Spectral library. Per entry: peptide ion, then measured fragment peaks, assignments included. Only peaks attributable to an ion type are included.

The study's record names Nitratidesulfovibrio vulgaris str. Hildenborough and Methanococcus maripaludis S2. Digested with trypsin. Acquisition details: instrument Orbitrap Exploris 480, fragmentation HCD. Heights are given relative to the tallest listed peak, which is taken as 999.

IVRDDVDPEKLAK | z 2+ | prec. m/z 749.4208
813.413 [999] (b7)
685.429 [434] (y6)
520.262 [354] (b9 2+)
218.151 [351] (y2)
676.369 [272] (b12 2+)
129.103 [267] (y1-H2O)
640.850 [249] (b11 2+)
1039.512 [227] (b9)
147.113 [144] (y1)
331.234 [134] (y3)
1167.601 [105] (b10)
599.320 [95] (b5)
468.284 [78] (PEKL internal)
459.331 [75] (y4)
631.840 [69] (b11-H2O 2+)
355.197 [56] (PEK internal)
200.140 [55] (y2-H2O)
486.230 [49] (VRDD internal)
Confidence: 0.99